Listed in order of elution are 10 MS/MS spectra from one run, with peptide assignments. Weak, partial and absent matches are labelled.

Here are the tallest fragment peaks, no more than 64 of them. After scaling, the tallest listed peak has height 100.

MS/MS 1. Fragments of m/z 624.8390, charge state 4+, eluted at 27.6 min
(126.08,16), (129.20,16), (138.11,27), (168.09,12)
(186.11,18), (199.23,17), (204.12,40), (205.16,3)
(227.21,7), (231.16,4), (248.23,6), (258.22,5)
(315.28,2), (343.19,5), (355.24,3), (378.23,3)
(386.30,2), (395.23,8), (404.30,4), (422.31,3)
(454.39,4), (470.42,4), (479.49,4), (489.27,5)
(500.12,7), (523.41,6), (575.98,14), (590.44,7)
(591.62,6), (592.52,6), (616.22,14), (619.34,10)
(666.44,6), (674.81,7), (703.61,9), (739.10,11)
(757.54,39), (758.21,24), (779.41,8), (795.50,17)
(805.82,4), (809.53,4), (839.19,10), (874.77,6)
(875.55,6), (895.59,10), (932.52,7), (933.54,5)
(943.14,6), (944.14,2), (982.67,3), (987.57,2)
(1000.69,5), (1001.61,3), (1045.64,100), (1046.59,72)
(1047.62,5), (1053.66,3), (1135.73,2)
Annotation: 404.30 is y3 | 757.54 is y15++ | 343.19 is b3 | 895.59 is b8 | 1053.66 is b10 | 386.30 is y3-H2O | 227.21 is b2-NH3 | 315.28 is a3
ID: SRVVPRLSSAAAVVGLEACPETQR (very likely, 90%)
Intensity explained: 11% | Protein match: Predicted gene, 21025 (Gm21025, A0ABA7IXD5) | Taxon: Mus musculus | Order taken from the database: S1-V3, V4-S8, A11-E21, T22-R24

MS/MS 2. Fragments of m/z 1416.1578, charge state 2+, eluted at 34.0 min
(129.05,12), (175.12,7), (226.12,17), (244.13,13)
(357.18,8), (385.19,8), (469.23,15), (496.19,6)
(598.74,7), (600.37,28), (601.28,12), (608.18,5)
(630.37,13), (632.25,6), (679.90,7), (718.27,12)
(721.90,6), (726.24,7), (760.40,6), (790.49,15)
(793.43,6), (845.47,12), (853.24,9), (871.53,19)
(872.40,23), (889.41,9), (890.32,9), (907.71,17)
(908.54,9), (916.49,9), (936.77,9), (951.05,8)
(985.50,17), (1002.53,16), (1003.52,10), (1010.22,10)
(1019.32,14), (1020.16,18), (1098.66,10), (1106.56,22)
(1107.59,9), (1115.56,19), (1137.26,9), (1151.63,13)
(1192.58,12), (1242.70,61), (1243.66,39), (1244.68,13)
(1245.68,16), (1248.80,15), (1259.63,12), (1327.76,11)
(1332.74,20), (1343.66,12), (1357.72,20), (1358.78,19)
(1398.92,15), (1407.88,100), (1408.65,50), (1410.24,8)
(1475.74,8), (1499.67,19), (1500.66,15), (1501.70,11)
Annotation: 244.13 is y2 | 469.23 is y4 | 600.37 is y5 | 1357.72 is y12 | 632.25 is b6 | 760.40 is b7 | 889.41 is b8 | 1002.53 is b9 | 1115.56 is b10 | 129.05 is y1-H2O | 226.12 is y2-H2O | 385.19 is b4-NH3 | 871.53 is b8-H2O | 872.40 is b8-NH3 | 985.50 is b9-NH3 | 1098.66 is b10-NH3 | 601.28 is y5 isotope | 1003.52 is b9 isotope | 1358.78 is y12 isotope
ID: QADSETKEIITEEPSEEEADMPKPK (very likely, 90%)
Intensity explained: 28% | Protein match: Nucleolar RNA helicase 2 (Ddx21, Q9JIK5) | Taxon: Mus musculus | Order taken from the database: Q1-T6, T11-E13, P14-D20, P22-K23, P24-K25

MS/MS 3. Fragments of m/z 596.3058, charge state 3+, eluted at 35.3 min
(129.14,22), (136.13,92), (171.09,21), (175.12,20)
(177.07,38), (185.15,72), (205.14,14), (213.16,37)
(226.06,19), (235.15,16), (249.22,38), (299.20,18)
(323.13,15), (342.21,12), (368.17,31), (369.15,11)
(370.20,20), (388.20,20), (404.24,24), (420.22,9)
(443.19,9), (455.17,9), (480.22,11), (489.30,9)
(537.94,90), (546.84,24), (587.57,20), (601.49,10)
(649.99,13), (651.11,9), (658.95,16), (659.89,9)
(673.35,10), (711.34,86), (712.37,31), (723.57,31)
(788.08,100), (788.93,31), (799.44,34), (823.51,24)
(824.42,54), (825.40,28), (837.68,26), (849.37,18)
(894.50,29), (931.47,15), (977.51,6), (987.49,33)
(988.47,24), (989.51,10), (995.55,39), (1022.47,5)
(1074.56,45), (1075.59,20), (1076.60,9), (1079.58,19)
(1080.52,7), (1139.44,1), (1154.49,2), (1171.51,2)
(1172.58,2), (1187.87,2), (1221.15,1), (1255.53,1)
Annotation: 175.12 is y1 | 404.24 is y4 | 849.37 is y8 | 977.51 is y9 | 489.30 is y9++ | 1074.56 is y10 | 537.94 is y10++ | 658.95 is y12++ | 723.57 is y13++ | 788.08 is y14++ | 837.68 is y15++ | 213.16 is b2 | 342.21 is b3 | 649.99 is y12-H2O++ | 185.15 is a2 | 443.19 is a4 | 1075.59 is y10 isotope
ID: LVEEELPKMQADAGTR (near certain, 99%)
Intensity explained: 36% | Protein match: HIRA-interacting protein 3 (Hirip3, Q8BLH7) | Taxon: Mus musculus | Order taken from the database: E5-L6, M9-D12, A13-T15

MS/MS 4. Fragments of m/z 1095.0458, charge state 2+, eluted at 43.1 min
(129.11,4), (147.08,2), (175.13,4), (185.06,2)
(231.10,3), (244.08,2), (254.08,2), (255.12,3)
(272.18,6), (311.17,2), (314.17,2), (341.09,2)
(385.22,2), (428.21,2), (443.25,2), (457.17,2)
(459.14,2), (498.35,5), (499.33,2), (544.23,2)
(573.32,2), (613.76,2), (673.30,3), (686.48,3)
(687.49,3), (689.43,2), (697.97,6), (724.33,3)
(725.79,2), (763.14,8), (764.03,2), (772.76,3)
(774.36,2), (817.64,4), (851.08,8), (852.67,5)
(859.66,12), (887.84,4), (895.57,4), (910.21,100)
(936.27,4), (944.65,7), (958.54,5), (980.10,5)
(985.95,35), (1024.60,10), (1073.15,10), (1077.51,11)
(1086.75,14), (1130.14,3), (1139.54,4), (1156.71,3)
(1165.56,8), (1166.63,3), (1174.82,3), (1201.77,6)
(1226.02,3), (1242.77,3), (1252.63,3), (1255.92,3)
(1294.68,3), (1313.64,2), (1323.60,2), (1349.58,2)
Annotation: 175.13 is y1 | 272.18 is y2 | 385.22 is y3 | 498.35 is y4 | 895.57 is y8 | 1024.60 is y9 | 1139.54 is y10 | 697.97 is y12++ | 859.66 is y15++ | 910.21 is y16++ | 1165.56 is b11 | 1294.68 is b12 | 254.08 is y2-H2O | 255.12 is y2-NH3 | 499.33 is y4 isotope | 1166.63 is b11 isotope
ID: ASPDTPPERVDENGPELLPR (near certain, 99%)
Intensity explained: 46% | Protein match: Stalled ribosome sensor GCN1 (Gcn1, E9PVA8) | Taxon: Mus musculus | Order taken from the database: A1-D4, P6-E8, R9-V10, N13-E16

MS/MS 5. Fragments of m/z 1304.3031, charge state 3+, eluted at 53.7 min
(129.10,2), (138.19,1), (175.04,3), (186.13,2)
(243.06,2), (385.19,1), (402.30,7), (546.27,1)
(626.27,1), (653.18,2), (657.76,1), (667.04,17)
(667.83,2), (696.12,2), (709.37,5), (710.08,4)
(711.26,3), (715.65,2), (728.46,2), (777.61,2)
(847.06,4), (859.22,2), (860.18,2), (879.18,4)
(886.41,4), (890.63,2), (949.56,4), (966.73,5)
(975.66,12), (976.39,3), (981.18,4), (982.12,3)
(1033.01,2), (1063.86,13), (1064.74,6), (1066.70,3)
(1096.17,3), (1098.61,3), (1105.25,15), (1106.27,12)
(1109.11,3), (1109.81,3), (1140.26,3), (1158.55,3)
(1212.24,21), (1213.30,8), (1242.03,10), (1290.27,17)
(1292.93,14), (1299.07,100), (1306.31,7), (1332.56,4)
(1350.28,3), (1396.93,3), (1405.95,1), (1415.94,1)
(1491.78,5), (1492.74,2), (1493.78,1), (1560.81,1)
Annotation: 175.04 is y1 | 402.30 is y3 | 1332.56 is y11 | 667.04 is y11++ | 847.06 is y15++ | 975.66 is y17++ | 1033.01 is y18++ | 859.22 is y23+++ | 1290.27 is b23++
ID: QTPQPLRHQSYILAVNDQETGSDTTCWLPNDARR (toss-up, 60%)

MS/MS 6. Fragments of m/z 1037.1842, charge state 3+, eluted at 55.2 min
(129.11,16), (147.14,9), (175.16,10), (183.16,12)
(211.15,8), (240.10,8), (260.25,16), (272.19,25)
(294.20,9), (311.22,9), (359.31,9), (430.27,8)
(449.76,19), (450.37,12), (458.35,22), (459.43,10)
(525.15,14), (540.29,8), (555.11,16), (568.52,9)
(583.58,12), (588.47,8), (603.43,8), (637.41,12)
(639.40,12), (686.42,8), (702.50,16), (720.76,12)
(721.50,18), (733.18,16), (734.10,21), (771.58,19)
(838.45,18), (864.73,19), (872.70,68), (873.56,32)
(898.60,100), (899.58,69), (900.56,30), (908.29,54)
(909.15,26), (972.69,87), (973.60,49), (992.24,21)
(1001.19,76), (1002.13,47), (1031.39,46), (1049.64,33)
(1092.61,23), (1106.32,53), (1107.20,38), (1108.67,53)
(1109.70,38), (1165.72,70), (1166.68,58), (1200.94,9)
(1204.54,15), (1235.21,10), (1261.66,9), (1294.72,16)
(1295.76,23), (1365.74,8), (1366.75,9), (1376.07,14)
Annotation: 147.14 is y1 | 260.25 is y3++ | 1366.75 is y11 | 588.47 is b5 | 771.58 is b15++ | 872.70 is b17++ | 972.69 is b19++ | 1001.19 is b20++ | 864.73 is b25+++ | 1092.61 is y8-NH3 | 992.24 is b20-H2O++ | 129.11 is a1 or y1-H2O | 1261.66 is y23++ or y10-H2O | 1031.39 is prec-H2O+++
ID: RQTSDSSVGVNHVSSTTSLGFSKLDWWK (likely, 80%)

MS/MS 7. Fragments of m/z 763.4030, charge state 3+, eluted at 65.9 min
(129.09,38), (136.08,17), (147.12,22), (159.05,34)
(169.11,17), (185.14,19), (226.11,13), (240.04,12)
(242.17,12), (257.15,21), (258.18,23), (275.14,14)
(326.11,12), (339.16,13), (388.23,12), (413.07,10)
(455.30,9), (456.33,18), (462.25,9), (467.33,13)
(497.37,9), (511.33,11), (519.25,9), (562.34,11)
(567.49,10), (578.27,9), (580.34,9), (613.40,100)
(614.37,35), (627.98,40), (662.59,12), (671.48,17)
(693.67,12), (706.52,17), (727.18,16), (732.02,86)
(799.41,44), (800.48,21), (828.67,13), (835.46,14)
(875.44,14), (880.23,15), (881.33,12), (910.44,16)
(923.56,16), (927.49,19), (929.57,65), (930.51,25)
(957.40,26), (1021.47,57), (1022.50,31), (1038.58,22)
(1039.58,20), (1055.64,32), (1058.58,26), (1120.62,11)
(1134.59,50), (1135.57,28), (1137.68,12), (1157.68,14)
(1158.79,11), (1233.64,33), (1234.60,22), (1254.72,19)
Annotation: 147.12 is y1 | 275.14 is y2 | 388.23 is y3 | 613.40 is y5 | 799.41 is y6 | 927.49 is y7 | 1055.64 is y8 | 242.17 is b2 | 706.52 is b6 | 835.46 is b7 | 1021.47 is b9 | 511.33 is b9++ | 1134.59 is b10 | 1233.64 is b11 | 129.09 is y1-H2O | 257.15 is y2-H2O | 258.18 is y2-NH3 | 910.44 is y7-NH3 | 1038.58 is y8-NH3 | 875.44 is b8-NH3 | 159.05 is W immonium | 614.37 is y5 isotope | 800.48 is y6 isotope | 1022.50 is b9 isotope | 1135.57 is b10 isotope | 1234.60 is b11 isotope
ID: KITFTDEGELVQQWPQIQK (near certain, 99%)
Intensity explained: 52% | Protein match: Probable ATP-dependent RNA helicase DDX10 (Ddx10, Q80Y44) | Taxon: Mus musculus | Order taken from the database: K1-I2, T3-D6, G8-E9, P15-Q16

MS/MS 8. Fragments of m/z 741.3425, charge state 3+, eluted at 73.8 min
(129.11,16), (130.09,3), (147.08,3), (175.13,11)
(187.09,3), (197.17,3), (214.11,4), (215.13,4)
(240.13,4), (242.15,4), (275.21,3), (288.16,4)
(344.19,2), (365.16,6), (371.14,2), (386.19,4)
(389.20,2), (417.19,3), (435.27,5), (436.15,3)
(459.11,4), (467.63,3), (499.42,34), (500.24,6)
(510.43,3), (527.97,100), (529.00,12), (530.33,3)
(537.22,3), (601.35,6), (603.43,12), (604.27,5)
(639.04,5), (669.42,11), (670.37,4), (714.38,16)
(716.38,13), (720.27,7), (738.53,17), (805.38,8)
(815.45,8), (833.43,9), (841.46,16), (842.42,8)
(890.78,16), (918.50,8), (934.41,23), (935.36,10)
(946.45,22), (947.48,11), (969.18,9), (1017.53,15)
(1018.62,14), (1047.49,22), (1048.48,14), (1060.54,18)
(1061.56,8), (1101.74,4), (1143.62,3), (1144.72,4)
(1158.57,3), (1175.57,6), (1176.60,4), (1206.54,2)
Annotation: 175.13 is y1 | 417.19 is y3 | 530.33 is y4 | 601.35 is y5 | 716.38 is y6 | 815.45 is y7 | 805.38 is b7 | 934.41 is b8 | 1047.49 is y9 or b9 | 935.36 is b8 isotope
ID: SNDRNSMEIQCEVDALLER (very likely, 90%)
Intensity explained: 17% | Protein match: Kinesin-like protein KIF23 (Kif23, E9Q5G3) | Taxon: Mus musculus | Order taken from the database: S1-M7, I9-E12, L17-E18

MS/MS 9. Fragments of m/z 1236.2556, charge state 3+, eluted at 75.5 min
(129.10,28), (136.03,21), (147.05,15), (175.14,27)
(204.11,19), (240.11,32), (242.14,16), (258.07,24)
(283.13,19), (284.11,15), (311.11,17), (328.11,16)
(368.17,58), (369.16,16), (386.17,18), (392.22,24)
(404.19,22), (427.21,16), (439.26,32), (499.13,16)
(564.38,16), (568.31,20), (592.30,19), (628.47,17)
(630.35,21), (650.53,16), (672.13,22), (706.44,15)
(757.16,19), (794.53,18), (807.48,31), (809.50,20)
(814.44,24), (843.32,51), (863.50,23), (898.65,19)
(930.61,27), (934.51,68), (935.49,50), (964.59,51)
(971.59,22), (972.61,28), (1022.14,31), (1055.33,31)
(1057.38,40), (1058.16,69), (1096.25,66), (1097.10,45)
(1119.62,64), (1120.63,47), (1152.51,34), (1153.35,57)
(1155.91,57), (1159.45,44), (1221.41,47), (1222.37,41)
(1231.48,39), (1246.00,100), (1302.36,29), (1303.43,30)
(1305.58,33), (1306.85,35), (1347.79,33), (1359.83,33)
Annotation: 175.14 is y1 | 564.38 is y5 | 794.53 is y13++ | 1096.25 is y18++ | 1152.51 is y19++ | 1246.00 is y21++ | 258.07 is b2 | 386.17 is b3 | 240.11 is b2-H2O | 368.17 is b3-H2O | 439.26 is b4-H2O | 568.31 is b5-NH3 | 809.50 is b7-H2O | 136.03 is Y immonium
ID: EQQAQQNYLNSVIYTNQPTAHYYLQFNTSSR (very likely, 90%)
Intensity explained: 24% | Protein match: RIB43A-like with coiled-coils protein 1 (Ribc1, Q9D0B8) | Taxon: Mus musculus | Order taken from the database: E1-Q2, A4-N10, S11-V12, Y14-P18, T19-F26, N27-S30

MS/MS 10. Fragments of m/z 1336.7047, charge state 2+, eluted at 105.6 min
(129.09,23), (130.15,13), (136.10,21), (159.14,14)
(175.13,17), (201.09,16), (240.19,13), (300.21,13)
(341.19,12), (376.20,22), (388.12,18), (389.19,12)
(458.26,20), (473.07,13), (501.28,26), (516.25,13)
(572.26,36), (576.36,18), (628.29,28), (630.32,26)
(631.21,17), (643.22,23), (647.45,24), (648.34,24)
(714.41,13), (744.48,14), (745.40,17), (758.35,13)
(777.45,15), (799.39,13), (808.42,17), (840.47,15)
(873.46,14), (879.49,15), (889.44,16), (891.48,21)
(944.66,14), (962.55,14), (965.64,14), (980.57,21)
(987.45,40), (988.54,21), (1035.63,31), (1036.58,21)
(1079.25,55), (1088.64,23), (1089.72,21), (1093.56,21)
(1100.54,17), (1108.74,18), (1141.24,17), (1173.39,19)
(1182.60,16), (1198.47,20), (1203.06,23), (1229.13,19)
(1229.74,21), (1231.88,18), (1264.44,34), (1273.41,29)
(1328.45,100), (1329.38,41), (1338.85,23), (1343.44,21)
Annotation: 376.20 is y4 | 576.36 is y6 | 647.45 is y7 | 889.44 is y9 | 1088.64 is y11 | 965.64 is y18++ | 1229.13 is y23++ | 458.26 is b4 | 630.32 is b6 | 987.45 is b9 | 1100.54 is b10 | 129.09 is y1-H2O | 201.09 is y2-NH3 | 758.35 is y8-H2O | 988.54 is b9 isotope
ID: KSLEGDLEDLKDQIAQLEASLSAAK (near certain, 99%)
Intensity explained: 23% | Protein match: Lamin-B1 (Lmnb1, P14733) | Taxon: Mus musculus | Order taken from the database: K1-S2, L3-E4, G5-D6, E8-D9, K11-I14, A15-Q16, L17-E18, S20-L21, S22-K25

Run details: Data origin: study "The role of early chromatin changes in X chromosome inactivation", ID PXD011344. The sample under study is from Mus musculus. Sample conditions: strain: TX1072 female embryonic stem cell line or derived clone; material: embryonic stem cell nuclear extract; extract: anti-FLAG immunoprecipitation, on-bead digest. The proteins had been digested by trypsin. Mass spectrometer Orbitrap Fusion, fragmentation HCD. MS2 resolution: low (0.5 m/z tolerance).